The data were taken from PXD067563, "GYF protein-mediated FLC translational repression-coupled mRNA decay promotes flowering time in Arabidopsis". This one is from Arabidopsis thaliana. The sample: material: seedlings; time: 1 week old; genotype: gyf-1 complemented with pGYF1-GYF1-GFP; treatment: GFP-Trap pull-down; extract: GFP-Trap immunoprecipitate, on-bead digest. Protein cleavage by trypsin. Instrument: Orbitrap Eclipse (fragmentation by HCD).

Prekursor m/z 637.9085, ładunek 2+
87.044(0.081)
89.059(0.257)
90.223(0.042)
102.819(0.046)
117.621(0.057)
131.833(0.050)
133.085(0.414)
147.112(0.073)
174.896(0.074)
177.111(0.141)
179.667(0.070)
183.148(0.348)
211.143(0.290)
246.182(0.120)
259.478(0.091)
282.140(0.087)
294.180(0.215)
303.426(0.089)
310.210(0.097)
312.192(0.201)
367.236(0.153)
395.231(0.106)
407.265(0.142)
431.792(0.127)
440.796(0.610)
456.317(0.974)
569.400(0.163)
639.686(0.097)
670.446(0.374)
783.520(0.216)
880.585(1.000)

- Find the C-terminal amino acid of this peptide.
  K (lysine).

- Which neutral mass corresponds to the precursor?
  A neutral mass of 1273.802 Da follows from (m/z − 1.00728) × 2.

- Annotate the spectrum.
  y(1) +K at 147.112, y(2) +V at 246.182, y(4) +PL at 456.317, y(5) +I at 569.400, y(6) +T at 670.446, y(7) +L at 783.520, y(8) +P at 880.585, y(8)^2 at 440.796, b(3) +[Gln->pyro-Glu]-QGL at 282.140, b(4) +L at 395.231, y(8)-H2O^2 at 431.792, a(4) at 367.236, internal LP-CO at 183.148, internal LP at 211.143, internal PLT-H2O at 294.180, internal PLV at 310.210, internal PLT at 312.192

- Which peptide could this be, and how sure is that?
  [Gln->pyro-Glu]-QGLLPLTIPLVK
Est. probability: 0.99
Not ruled out: none found

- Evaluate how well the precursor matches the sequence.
  Against the calculated m/z of 637.9078, the error is +1.2 ppm.

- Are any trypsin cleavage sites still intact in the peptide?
  Zero.

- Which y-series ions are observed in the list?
  y1, y2, y4, y5, y6, y7 and y8.

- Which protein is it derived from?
  Cyclin delta-3 (At2g23370, Q8RWU1), residues 73 to 84; number of other genes with the same peptide: 1.